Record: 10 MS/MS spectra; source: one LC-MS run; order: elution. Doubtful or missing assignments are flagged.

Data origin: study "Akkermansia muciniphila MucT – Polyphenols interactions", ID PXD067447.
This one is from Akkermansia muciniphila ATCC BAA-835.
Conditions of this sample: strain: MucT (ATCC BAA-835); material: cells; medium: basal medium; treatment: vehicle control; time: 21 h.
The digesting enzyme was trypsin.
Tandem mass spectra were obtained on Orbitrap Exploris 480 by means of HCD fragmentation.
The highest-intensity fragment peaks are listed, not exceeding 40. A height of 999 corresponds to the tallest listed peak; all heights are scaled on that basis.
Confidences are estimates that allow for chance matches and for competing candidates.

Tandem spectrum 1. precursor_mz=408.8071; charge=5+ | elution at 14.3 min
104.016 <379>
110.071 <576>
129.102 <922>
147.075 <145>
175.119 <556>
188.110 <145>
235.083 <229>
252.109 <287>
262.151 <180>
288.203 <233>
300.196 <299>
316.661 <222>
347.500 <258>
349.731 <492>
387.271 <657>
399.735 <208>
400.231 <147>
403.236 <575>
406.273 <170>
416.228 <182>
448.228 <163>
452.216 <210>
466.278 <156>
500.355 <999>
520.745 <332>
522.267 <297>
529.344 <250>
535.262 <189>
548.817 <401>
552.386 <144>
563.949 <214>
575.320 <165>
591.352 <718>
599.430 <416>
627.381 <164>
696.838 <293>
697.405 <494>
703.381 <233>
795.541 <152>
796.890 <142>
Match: VNHPSLPDHPDHDLYKR
Confidence: very high, 99%
Peak annotations: imm(H) 110.071, y1 175.119, y8(2+) 522.267, y11(2+) 696.838, y14(3+) 563.949, b5 535.262, y6(2+) 416.228, b4 448.228, y3 466.278, y13(2+) 796.890
Another precursor seems to contribute: SSKKPVVLVIR [z=3] - y2 288.203, y3 387.271, y4 500.355, b6 627.381, y7 795.541

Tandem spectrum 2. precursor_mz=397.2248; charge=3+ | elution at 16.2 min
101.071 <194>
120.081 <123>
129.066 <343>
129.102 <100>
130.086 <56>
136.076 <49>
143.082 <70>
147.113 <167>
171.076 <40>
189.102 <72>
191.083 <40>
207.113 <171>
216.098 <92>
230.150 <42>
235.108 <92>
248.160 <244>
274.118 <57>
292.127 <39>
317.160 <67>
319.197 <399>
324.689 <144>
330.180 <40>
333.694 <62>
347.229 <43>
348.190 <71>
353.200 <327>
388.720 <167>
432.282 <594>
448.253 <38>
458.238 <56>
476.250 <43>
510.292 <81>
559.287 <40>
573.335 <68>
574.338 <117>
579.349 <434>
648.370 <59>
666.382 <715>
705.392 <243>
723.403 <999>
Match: KHDVSLYSLK
Confidence: high, 90%
Peak annotations: a3 353.200, y1 147.113, y1-H2O 129.102, y4 510.292, y1-NH3 130.086, imm(Y) 136.076, y3 347.229
Another precursor seems to contribute: AGSFLATK [z=2] - b2 129.066, b3 216.098, y2 248.160, y3 319.197, y4 432.282, b5 476.250, y5 579.349, y6 666.382, y7 723.403

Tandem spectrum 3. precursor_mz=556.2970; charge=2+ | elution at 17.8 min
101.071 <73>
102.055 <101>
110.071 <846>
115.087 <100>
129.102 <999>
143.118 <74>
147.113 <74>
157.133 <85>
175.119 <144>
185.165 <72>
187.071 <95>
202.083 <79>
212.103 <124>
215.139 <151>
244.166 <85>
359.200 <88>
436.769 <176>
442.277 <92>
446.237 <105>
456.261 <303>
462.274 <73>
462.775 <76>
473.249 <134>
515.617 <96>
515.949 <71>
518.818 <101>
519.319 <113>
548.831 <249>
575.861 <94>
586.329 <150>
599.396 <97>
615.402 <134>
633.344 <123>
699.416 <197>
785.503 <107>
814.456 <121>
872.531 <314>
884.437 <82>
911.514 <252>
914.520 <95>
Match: SNPNLLNPSR
Confidence: high, 90%
Peak annotations: y6 699.416, y5 586.329, y1 175.119, y4 473.249, y3 359.200, b2 202.083

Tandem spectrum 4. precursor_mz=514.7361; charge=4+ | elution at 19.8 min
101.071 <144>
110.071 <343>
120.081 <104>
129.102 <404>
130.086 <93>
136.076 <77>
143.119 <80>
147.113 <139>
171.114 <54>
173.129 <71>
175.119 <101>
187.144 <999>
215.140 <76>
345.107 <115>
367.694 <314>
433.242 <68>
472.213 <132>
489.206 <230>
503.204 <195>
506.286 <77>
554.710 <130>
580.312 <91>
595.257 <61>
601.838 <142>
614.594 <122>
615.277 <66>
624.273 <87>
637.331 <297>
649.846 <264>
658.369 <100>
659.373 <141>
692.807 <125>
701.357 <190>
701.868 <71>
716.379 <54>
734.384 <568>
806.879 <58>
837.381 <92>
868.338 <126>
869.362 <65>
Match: TIDNDLHGTDHCPGFGSAAK
Confidence: high, 90%
Peak annotations: a2 187.144, y8 734.384, y1-H2O 129.102, imm(H) 110.071, y8(2+) 367.694, y7 637.331, y1 147.113, y14(2+) 692.807, y18(3+) 614.594, int(DND) 345.107, imm(F) 120.081, y1-NH3 130.086, y9 837.381, y6 580.312, y13(2+) 624.273, b2 215.140, y5 433.242, y13-H2O(2+) 615.277, y8-H2O 716.379

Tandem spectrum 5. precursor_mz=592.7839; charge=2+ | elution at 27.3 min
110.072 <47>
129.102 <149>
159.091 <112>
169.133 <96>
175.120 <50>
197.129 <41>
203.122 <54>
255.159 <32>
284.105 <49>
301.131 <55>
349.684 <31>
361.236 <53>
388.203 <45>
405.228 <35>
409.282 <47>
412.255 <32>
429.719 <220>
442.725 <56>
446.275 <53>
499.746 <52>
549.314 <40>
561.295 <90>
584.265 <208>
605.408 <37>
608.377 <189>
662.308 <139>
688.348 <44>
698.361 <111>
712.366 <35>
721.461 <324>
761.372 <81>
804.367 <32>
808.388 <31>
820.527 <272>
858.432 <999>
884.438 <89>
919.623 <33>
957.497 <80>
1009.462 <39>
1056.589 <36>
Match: WNWHDGLTR
Confidence: very high, 99%
Peak annotations: imm(W) 159.091, y6 698.361, y7 884.438, y7(2+) 442.725, b2 301.131, y4 446.275, y8(2+) 499.746, y1 175.120, b2-NH3 284.105, imm(H) 110.072, y6(2+) 349.684
Another precursor seems to contribute: KSPVPVLVVPVTREEQ [z=3] - b4 412.255, b6 608.377, b7 721.461, b8 820.527, y7 858.432, y8 957.497

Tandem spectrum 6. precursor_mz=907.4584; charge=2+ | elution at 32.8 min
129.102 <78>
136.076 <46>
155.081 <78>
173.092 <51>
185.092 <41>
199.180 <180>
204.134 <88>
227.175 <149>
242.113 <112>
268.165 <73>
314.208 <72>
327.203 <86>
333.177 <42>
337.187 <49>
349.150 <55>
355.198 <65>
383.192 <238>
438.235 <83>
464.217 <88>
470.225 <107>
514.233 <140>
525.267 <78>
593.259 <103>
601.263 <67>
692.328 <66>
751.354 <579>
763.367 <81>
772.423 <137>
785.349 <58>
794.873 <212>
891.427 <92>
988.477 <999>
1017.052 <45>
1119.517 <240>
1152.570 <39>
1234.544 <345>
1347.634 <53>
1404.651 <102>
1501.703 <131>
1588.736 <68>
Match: NAYISIFTCPSVAKDGK
Confidence: low, 60%
Peak annotations: y10-NH3 988.477, y2 204.134, y1-H2O 129.102, int(PSVA) 355.198, b3 349.150, imm(Y) 136.076, y11 1152.570
Another precursor seems to contribute: IISPGIDMPGAAVEMEGK [z=2] - b2 227.175, b3 314.208, y3 333.177, y4 464.217, y5 593.259, y6 692.328, y7 763.367, y9 891.427, y11 1119.517, y12 1234.544, y13 1347.634, y14 1404.651, y15 1501.703, y16 1588.736

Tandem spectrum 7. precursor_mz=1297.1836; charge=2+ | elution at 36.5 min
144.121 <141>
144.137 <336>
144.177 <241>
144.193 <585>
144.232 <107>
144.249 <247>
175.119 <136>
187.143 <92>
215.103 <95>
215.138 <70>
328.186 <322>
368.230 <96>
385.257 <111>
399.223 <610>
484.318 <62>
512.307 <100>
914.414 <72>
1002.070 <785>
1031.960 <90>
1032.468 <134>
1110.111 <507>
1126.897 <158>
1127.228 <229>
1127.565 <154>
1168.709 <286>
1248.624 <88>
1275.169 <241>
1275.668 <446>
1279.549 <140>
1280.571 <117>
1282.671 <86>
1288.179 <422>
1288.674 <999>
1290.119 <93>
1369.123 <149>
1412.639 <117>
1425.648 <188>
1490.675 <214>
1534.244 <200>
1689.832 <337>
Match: TGTDTDSIYISRDGVASALVSVPLR
Confidence: high, 90%
Peak annotations: precursor-NH3(2+) 1288.674, y19(2+) 1002.070, y21(2+) 1110.111, precursor-H2O(2+) 1288.179, y12 1168.709, b13 1425.648, y1 175.119, y3 385.257, y3-NH3 368.230

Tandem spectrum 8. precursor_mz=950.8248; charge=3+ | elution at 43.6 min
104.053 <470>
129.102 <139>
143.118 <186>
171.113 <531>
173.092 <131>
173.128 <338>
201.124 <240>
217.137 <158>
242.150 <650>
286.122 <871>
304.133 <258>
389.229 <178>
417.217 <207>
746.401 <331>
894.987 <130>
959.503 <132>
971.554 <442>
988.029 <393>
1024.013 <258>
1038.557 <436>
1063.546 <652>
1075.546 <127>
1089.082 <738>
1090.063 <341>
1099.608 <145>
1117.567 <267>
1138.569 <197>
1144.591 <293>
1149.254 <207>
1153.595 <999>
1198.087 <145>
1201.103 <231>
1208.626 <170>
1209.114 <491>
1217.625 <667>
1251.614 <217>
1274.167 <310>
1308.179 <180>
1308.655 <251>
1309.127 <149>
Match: ATMLQETTGELVFEVDRDANKIEIK
Confidence: high, 90%
Peak annotations: y20(2+) 1153.595, b3-H2O 286.122, y19(2+) 1089.082, y21(2+) 1217.625, int(LQ) 242.150, y21-NH3(2+) 1209.114, imm(M) 104.053, y18(2+) 1038.557, y17(2+) 988.029, y22(2+) 1274.167, y20-H2O(2+) 1144.591, b3 304.133, b4 417.217, y21-H2O(2+) 1208.626, y1-H2O 129.102, b2 173.092, y15(2+) 894.987

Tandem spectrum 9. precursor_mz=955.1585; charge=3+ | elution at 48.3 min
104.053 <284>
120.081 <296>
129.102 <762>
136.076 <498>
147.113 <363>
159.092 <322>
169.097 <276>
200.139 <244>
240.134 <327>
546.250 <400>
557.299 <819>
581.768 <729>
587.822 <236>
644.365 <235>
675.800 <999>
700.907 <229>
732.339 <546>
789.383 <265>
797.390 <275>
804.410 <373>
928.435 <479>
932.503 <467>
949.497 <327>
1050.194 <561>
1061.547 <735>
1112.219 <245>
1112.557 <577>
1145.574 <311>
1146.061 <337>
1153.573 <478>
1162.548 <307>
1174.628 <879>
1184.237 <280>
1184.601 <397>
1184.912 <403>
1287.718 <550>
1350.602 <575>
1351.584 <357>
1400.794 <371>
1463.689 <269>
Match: DASRQPAAMYAMGILLLEKDDLSGAVK
Confidence: very high, 99%
Peak annotations: b13(2+) 675.800, y11 1174.628, y1-H2O 129.102, y10 1061.547, b11(2+) 581.768, b13 1350.602, y12 1287.718, b14(2+) 732.339, imm(Y) 136.076, b9 928.435, y9 932.503, b10(2+) 546.250, y8 804.410, y13 1400.794, y1 147.113, int(PAA) 240.134, precursor-NH3(3+) 949.497, b21(2+) 1145.574, b11 1162.548, imm(M) 104.053, int(PA) 169.097, b8 797.390, b14 1463.689, y11(2+) 587.822, y12(2+) 644.365, y13(2+) 700.907

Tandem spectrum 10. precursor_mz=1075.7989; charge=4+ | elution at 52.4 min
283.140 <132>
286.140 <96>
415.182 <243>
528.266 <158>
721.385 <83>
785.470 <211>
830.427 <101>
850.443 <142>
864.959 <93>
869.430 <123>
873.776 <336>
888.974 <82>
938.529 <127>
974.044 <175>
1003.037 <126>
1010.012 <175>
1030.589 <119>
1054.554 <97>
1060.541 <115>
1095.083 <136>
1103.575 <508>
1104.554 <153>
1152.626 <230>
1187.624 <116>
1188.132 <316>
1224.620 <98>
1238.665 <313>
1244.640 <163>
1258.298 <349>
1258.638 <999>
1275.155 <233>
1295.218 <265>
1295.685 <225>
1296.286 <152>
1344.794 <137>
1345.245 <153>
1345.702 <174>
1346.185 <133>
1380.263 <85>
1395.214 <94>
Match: ADVELPALEEEQKDALPQEEAAALEEWLKGLYPDKFSK
Confidence: low, 60%
Peak annotations: y33(3+) isotope 1258.638, y33(3+) 1258.298, b4 415.182, y22(2+) 1275.155, b5 528.266, y22(3+) 850.443, y9 1054.554, b3 286.140, y6 721.385